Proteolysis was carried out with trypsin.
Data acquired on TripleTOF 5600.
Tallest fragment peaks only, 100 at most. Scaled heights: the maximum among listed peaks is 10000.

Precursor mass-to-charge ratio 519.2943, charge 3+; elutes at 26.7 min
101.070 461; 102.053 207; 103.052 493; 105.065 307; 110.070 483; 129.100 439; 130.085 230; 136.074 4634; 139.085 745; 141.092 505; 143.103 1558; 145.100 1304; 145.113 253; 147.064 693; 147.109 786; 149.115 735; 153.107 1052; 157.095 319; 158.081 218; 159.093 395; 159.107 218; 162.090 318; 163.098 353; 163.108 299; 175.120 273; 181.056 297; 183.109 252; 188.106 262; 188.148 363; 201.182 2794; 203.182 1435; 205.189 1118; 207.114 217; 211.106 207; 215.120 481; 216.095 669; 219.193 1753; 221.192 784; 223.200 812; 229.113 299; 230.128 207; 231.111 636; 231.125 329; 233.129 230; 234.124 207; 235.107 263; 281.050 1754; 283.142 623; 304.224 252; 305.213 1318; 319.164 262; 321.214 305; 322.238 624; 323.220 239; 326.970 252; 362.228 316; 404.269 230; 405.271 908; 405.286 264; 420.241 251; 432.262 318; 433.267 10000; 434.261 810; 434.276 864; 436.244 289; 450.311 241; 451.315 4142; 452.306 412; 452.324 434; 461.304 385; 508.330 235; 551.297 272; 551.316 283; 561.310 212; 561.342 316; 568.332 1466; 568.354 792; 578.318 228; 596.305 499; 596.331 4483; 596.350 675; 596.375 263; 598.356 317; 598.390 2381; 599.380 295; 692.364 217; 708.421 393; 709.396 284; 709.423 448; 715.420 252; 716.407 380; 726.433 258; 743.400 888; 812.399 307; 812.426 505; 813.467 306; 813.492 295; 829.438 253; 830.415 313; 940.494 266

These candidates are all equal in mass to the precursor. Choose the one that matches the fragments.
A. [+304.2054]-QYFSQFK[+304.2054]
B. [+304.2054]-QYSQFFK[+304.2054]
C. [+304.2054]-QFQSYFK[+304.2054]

A, [+304.2054]-QYFSQFK[+304.2054]. How many b and y ions does each candidate match? 7 for A, 4 for B and 3 for C.

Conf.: almost certain
Interpreted peaks:
101.070,imm Q
136.074,imm Y
216.095,int(SQ)
235.107,int(FS)
305.213,cleaved tag
405.271,a1
433.267,b1
451.315,y1
568.332,a2
578.318,b2-H2O
596.331,b2
598.390,y2
709.423,y3-NH3
726.433,y3
743.400,b3
812.426,b4-H2O
813.467,y4
830.415,b4
940.494,b5-H2O